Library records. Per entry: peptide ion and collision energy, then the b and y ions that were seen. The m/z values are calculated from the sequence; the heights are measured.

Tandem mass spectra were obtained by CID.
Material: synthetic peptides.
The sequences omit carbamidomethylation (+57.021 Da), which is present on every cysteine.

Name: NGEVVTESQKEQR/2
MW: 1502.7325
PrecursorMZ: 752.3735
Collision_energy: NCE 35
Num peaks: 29
301.11 199 b3
303.18 125 y2
388.21 3 y6++
400.18 180 b4
432.22 138 y3
499.25 42 b5
503.25 41 y8++
552.79 154 y9++
560.32 177 y4
600.30 42 b6
601.29 18 b11++
602.32 434 y10++
665.32 30 b12++
666.84 200 y11++
688.37 210 y5
695.35 170 y12++
729.34 159 b7
775.41 460 y6
816.37 25 b8
904.45 338 y7
944.43 58 b9
1005.50 999 y8
1072.53 67 b10
1104.56 640 y9
1201.57 152 b11
1203.63 172 y10
1329.63 103 b12
1332.68 3 y11
1389.70 3 y12

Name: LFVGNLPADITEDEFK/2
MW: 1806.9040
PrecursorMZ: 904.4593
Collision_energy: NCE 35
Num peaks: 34
261.16 6 b2
294.18 8 y2
360.23 7 b3
417.25 4 b4
423.22 6 y3
498.73 1 y8++
531.29 21 b5
538.25 21 y4
582.77 24 y10++
639.32 7 y11++
644.38 128 b6
667.29 22 y5
696.34 3 y12++
724.85 16 y13++
741.43 5 b7
768.34 94 y6
774.38 172 y14++
812.47 9 b8
847.92 11 y15++
881.43 42 y7
927.49 14 b9
996.45 39 y8
1040.58 37 b10
1067.49 23 y9
1141.63 8 b11
1164.54 999 y10
1270.67 13 b12
1277.63 94 y11
1385.69 11 b13
1391.67 43 y12
1448.69 112 y13
1514.74 16 b14
1547.76 24 y14
1661.81 8 b15

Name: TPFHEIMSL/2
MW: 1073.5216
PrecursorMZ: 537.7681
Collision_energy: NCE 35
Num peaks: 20
199.11 13 b2
219.13 371 y2
242.12 7 b4++
346.18 10 b3
350.17 136 y3
363.18 35 b6++
365.18 2 y6++
428.70 98 b7++
463.26 237 y4
472.22 999 b8++
483.24 30 b4
487.24 56 y8++
592.30 8 y5
612.28 39 b5
725.36 318 b6
729.36 11 y6
856.40 664 b7
876.43 15 y7
943.43 226 b8
973.48 3 y8

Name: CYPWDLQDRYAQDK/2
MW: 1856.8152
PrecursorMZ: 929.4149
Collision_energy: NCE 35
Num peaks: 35
262.14 3 y2
324.10 22 b2
390.20 13 y3
421.15 17 b3
448.22 4 y7++
461.24 22 y4
512.25 15 y8++
568.79 61 y9++
607.23 18 b4
617.77 7 b9++
624.30 32 y5
626.30 27 y10++
699.30 9 b10++
719.34 17 y11++
722.26 62 b5
734.82 11 b11++
767.87 999 y12++
780.40 216 y6
798.85 18 b12++
835.34 32 b6
849.40 56 y13++
856.36 80 b13++
895.43 72 y7
963.40 15 b7
1023.49 56 y8
1078.43 72 b8
1136.57 270 y9
1234.53 43 b9
1251.60 79 y10
1397.59 33 b10
1437.68 23 y11
1468.63 65 b11
1534.73 146 y12
1596.69 48 b12
1711.72 41 b13

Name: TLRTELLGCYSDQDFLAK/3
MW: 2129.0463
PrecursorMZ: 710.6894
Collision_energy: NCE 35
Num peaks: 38
218.15 109 y2
301.17 7 b5++
331.23 142 y3
371.24 48 b3
414.25 87 b7++
442.76 54 b8++
462.23 160 y8++
472.29 15 b4
478.30 190 y4
522.78 371 b9++
543.76 291 y9++
593.33 264 y5
601.33 137 b5
604.31 689 b10++
623.77 323 y10++
647.83 520 b11++
652.28 532 y11++
705.34 15 b12++
714.41 81 b6
721.39 157 y6
765.37 52 y13++
769.37 193 b13++
826.88 106 b14++
827.50 594 b7
836.41 439 y7
884.52 241 b8
900.42 316 b15++
923.45 999 y8
956.96 544 b16++
958.46 232 y16++
992.48 554 b17++
1044.55 242 b9
1086.51 516 y9
1207.61 79 b10
1246.54 36 y10
1294.65 3 b11
1303.56 108 y11
1416.65 6 y12

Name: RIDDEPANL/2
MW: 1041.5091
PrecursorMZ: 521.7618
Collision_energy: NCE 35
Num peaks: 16
246.14 123 y2
270.19 10 b2
317.18 9 y3
363.67 66 b6++
385.22 16 b3
399.19 125 b7++
414.23 376 y4
456.21 999 b8++
500.25 41 b4
543.28 13 y5
629.29 572 b5
658.30 8 y6
726.34 14 b6
773.33 5 y7
797.38 306 b7
911.42 220 b8

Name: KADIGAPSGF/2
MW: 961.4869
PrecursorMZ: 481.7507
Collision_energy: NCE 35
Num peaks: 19
166.09 76 y1
200.14 4 b2
223.11 65 y2
243.14 2 b5++
310.14 21 y3
315.17 35 b3
327.18 3 b7++
399.21 16 b9++
407.19 941 y4
428.25 231 b4
485.27 2 b5
535.25 190 y6
556.31 999 b6
648.34 40 y7
653.36 29 b7
740.39 139 b8
763.36 9 y8
797.42 204 b9
834.40 1 y9

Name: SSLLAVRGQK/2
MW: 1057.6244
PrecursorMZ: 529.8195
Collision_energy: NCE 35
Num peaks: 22
175.07 20 b2
275.17 8 y2
288.16 197 b3
294.18 3 y5++
329.70 34 y6++
332.19 103 y3
364.23 2 b7++
386.25 286 y7++
401.24 116 b4
442.79 464 y8++
456.77 9 b9++
472.28 90 b5
486.30 134 y9++
488.29 217 y4
571.34 31 b6
587.36 469 y5
658.40 999 y6
727.45 161 b7
771.48 476 y7
784.47 42 b8
884.57 81 y8
912.53 232 b9

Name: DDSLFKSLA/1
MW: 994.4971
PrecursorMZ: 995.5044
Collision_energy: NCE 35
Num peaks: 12
290.17 4 y3
318.09 32 b3
418.27 138 y4
431.18 88 b4
565.33 135 y5
578.25 393 b5
678.42 54 y6
706.34 147 b6
765.45 330 y7
793.37 667 b7
880.48 207 y8
906.46 999 b8

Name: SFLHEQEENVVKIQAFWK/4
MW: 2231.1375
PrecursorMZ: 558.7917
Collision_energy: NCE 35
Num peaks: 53
167.10 1 y2++
235.11 132 b2
243.13 24 b4++
276.15 11 y4++
333.19 19 y2
340.18 10 y5++
340.54 10 y8+++
348.19 19 b3
371.68 31 b6++
373.56 14 y9+++
396.72 27 y6++
411.58 48 y10+++
436.20 104 b7++
454.59 42 y11+++
460.77 145 y7++
480.26 24 y3
485.25 45 b4
497.60 40 y12+++
500.72 171 b8++
510.31 554 y8++
518.60 19 b13+++
540.29 347 y13+++
551.30 261 y4
557.74 1 b9++
561.29 2 b14+++
583.31 11 y14+++
584.97 37 b15+++
607.28 248 b10++
614.29 23 b5
616.86 796 y10++
628.99 16 y15+++
666.69 999 y16+++
679.36 34 y5
681.38 213 y11++
696.02 36 b17+++
715.71 82 y17+++
742.35 66 b6
745.90 142 y12++
777.40 7 b13++
792.44 52 y6
841.43 9 b14++
871.39 88 b7
874.45 37 y14++
920.54 30 y7
950.48 3 b16++
999.53 1 y16++
1000.44 22 b8
1019.60 6 y8
1043.52 1 b17++
1114.48 27 b9
1118.67 1 y9
1213.55 2 b10
1312.62 1 b11

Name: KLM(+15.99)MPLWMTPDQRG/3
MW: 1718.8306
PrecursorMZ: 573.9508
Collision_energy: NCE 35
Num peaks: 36
195.11 9 b3++
232.14 34 y2
238.12 5 y4++
242.19 27 b2
286.64 301 y5++
309.16 22 b5++
337.17 213 y6++
360.20 999 y3
389.22 48 b3
402.69 118 y7++
458.74 207 b7++
475.23 131 y4
495.73 107 y8++
520.26 266 b4
524.26 425 b8++
552.27 220 y9++
572.28 3 y5
574.79 1 b9++
617.31 49 b5
623.31 32 b10++
666.32 54 y11++
673.33 448 y6
680.83 34 b11++
730.40 372 b6
739.83 85 y12++
744.86 30 b12++
796.38 43 y13++
804.37 114 y7
822.91 22 b13++
916.48 286 b7
990.45 6 y8
1047.52 94 b8
1103.53 1 y9
1148.57 92 b9
1245.62 1 b10
1331.62 1 y11

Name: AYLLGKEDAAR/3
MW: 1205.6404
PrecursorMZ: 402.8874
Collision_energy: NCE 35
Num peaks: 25
159.10 5 y3++
175.12 22 y1
235.11 150 b2
246.16 7 y2
281.14 3 y5++
317.19 9 y3
323.70 7 b6++
345.18 10 y6++
348.19 100 b3
373.69 242 y7++
388.22 31 b7++
430.24 312 y8++
432.22 13 y4
445.73 13 b8++
461.28 49 b4
481.25 8 b9++
486.78 999 y9++
518.30 14 b5
561.26 12 y5
568.31 19 y10++
646.39 4 b6
689.36 1 y6
746.38 1 y7
775.43 1 b7
890.46 1 b8

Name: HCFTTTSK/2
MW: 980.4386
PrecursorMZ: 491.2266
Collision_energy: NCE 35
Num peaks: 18
147.11 54 y1
234.14 97 y2
298.10 490 b2
324.13 2 b5++
335.19 52 y3
342.68 23 y6++
374.66 9 b6++
418.17 56 b7++
422.70 285 y7++
436.24 73 y4
445.17 84 b3
537.29 133 y5
546.21 43 b4
647.26 56 b5
684.36 835 y6
748.31 97 b6
835.34 111 b7
844.39 999 y7